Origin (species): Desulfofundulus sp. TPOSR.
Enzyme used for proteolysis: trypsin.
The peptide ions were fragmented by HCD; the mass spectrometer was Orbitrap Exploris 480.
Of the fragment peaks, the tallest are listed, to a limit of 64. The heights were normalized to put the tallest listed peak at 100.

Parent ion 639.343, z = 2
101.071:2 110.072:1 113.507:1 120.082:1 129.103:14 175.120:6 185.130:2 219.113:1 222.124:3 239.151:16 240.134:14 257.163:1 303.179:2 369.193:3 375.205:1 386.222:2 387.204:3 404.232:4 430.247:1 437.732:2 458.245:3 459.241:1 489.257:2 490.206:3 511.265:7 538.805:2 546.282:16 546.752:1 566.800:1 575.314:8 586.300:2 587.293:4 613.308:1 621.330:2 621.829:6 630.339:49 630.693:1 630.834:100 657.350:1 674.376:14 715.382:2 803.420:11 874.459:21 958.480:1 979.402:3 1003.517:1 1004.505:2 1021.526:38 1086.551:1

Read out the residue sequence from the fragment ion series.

The neutral mass is 1276.671 Da for the 2+ precursor at m/z 639.343.

The y ladder begins at 19.018 (water plus a proton) and is read from the C-terminus:
y1 175.120: +156.102 = R
y2 303.179: +128.059 = Q
y3 489.257: +186.078 = W
y4 546.282: +57.025 = G
y5 674.376: +128.094 = K
y6 803.420: +129.044 = E
y7 874.459: +71.039 = A
y8 1021.526: +147.067 = F
From the last y ion to the intact peptide (MH+): 256.15 = possibly K + Q

Series: b; read from: N-terminus; start: a proton (1.007):
b2 257.163: +256.156 = possibly K + Q
b3 404.232: +147.069 = F

These steps get as far as (256.156 Da)FAEKGWQR, leaving the gaps open.

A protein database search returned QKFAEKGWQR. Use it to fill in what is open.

QK accounts for the 256.156 gap (calc. 256.154).
Peptide mass: 1276.668 Da (calculated).

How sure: high, 99%
Interpreted peaks: {"630.834": "precursor-NH3 2+", "630.339": "precursor-H2O 2+", "1021.526": "y8", "874.459": "y7", "239.151": "b2-H2O", "546.282": "y4", "674.376": "y5", "240.134": "b2-NH3", "803.420": "y6", "575.314": "y9 2+", "511.265": "y8 2+", "175.120": "y1", "404.232": "b3", "387.204": "b3-NH3", "458.245": "b4-NH3", "386.222": "b3-H2O", "489.257": "y3", "303.179": "y2", "437.732": "y7 2+", "1004.505": "y8-NH3", "586.300": "b5-H2O", "715.382": "b6-NH3", "101.071": "a1", "257.163": "b2", "958.480": "b8-NH3", "1086.551": "b9-NH3", "657.350": "y5-NH3", "219.113": "internal FA", "1003.517": "y8-H2O", "120.082": "imm F", "566.800": "y9-NH3 2+"}